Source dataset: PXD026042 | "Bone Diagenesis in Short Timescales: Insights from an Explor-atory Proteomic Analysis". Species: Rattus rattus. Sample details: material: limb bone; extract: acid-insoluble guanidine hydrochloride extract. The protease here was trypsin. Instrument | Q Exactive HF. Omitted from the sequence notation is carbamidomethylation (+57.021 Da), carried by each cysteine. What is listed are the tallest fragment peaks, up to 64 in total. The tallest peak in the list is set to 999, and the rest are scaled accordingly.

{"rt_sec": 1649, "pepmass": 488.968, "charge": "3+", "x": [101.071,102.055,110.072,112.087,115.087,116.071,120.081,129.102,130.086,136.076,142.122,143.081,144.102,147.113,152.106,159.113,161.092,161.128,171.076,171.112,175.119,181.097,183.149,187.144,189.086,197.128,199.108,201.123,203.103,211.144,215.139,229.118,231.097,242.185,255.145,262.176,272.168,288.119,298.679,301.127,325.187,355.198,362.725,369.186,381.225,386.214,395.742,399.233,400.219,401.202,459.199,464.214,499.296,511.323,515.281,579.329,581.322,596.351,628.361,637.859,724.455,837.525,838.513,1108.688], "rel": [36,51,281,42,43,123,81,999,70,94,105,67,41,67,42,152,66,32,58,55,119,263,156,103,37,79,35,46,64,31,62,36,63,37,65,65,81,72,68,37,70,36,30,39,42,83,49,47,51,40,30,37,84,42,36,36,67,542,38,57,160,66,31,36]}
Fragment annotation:
596.351  y5
724.455  y6
175.119  y1
499.296  y4
386.214  y3
272.168  y2
288.119  ESA internal
325.187  PIN internal
298.679  y5++
837.525  y7
255.145  y2-NH3
102.055  imm. E
112.087  imm. R-NH3
511.323  y9++
401.202  ESAL internal
369.186  y3-NH3
628.361  b6
1108.688  y10
579.329  y5-NH3
515.281  b5
211.144  b2-NH3
362.725  y6++
Sequences that fit:
1. KVESALIKPINPR (prob. 99%)
Mods: none
Chemical formula: C66H117N19O18
Matched intensity: 32%
Backbone bonds with an ion: 10 of 12
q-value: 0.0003
Precursor neutral mass: 1463.882 Da
Residues whose order the peaks leave open: K1-E3